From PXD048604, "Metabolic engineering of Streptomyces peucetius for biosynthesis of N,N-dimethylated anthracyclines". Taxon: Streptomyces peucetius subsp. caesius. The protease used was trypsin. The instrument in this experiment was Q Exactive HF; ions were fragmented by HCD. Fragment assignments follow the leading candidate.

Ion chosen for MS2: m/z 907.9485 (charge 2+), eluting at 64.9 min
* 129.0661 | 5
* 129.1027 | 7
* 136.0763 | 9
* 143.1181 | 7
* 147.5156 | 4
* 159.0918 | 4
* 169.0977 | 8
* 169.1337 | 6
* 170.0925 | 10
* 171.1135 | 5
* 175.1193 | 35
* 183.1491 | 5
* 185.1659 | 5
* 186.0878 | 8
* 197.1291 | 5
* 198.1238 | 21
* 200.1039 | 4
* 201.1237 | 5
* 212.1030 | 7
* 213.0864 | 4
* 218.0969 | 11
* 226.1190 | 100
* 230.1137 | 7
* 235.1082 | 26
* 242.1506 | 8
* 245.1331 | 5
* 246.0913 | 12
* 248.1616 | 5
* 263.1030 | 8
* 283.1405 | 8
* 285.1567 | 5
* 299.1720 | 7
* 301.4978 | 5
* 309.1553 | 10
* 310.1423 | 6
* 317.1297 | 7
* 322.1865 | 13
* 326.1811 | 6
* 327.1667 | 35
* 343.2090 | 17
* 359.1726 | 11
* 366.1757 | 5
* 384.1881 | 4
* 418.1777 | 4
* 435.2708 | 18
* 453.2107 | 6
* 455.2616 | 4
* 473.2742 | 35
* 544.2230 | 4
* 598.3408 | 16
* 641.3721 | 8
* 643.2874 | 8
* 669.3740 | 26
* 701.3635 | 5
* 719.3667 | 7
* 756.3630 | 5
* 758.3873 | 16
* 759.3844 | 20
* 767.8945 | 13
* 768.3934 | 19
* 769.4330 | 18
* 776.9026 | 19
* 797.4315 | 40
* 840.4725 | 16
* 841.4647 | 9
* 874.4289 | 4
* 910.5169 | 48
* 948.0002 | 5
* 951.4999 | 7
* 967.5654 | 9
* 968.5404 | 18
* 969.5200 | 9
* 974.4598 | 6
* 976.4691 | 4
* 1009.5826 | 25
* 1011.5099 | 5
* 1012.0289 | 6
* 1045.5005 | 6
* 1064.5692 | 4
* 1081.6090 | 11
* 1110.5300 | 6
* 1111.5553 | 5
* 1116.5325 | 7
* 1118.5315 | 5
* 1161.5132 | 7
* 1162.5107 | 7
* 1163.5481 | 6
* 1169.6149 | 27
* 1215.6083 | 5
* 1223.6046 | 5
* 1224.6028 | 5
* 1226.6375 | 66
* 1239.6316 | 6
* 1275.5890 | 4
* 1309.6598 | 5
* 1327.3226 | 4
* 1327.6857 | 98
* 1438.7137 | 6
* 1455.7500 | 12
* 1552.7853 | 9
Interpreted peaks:
y1 +R	175.1193
y2 +F	322.1865
y3 +L	435.2708
y4 +Y	598.3408
y5 +A	669.3740
y6 +Q	797.4315
y7 +I	910.5169
y8 +V	1009.5826
y9 +C(+57.02)	1169.6149
y10 +G	1226.6375
y11 +T	1327.6857
y12 +Q	1455.7500
y13 +P	1552.7853
y13^2	776.9026
b2 +DF	263.1030
y12-17	1438.7137
y12-18^2	719.3667
y13-18^2	767.8945
y13-17^2	768.3934
a2	235.1082
int PQ-28	198.1238
int QA	200.1039
int QT-18	212.1030
int PQ	226.1190
int QT	230.1137
int IQ	242.1506
int PQT-18	309.1553
int GC(+57.02)V	317.1297
int PQT	327.1667
int PQTG	384.1881
int TGC(+57.02)V	418.1777
int PQTGC(+57.02)	544.2230
int PQTGC(+57.02)V	643.2874
imm. Y	136.0763
Ranking:
- DFPQTGC(+57.02)VIQAYLFR | 99%
Mods: carbamidomethylation on C7
Theoretical neutral mass: 1813.8821 Da
Mass error: +0.2 ppm
Intensity explained: 60%
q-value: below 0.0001
Source protein: proline dehydrogenase (OGH68_26090, A0ABY6IC61)